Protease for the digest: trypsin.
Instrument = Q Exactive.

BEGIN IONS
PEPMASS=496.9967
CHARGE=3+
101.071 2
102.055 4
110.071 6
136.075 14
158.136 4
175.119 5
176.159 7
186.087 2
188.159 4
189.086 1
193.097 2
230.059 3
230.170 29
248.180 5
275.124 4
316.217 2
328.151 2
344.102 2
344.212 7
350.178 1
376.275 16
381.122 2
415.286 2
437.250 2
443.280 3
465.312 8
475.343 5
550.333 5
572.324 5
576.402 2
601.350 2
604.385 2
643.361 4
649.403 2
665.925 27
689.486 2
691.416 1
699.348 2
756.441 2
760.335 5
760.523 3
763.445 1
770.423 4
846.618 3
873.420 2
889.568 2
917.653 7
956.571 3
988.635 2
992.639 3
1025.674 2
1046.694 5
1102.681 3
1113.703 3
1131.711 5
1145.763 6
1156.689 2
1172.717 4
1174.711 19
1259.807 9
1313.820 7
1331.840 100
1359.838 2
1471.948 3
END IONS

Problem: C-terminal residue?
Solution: Lysine, symbol K.

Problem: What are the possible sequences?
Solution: (tmt)-NVEALK(tmt)K(tmt) (near certain)

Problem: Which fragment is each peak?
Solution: 102.06: imm. E | 230.17: intact tag | 316.22: a1 | 344.21: b1 | 376.28: y1 | 415.29: a2 | 443.28: b2 | 572.32: b3 | 643.36: b4 | 756.44: b5 | 846.62: y3 | 917.65: y4 | 1046.69: y5 | 1113.70: b6 | 1145.76: y6

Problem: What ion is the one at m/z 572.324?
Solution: That's b3 at m/z 572.324, in other words the first 3 residues (NVE), charge 1+.

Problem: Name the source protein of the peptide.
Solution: Phosphotriesterase-related protein (v1g177083, A7RFA1), residues 107 to 113.

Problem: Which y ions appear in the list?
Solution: y1, y3, y4, y5 and y6.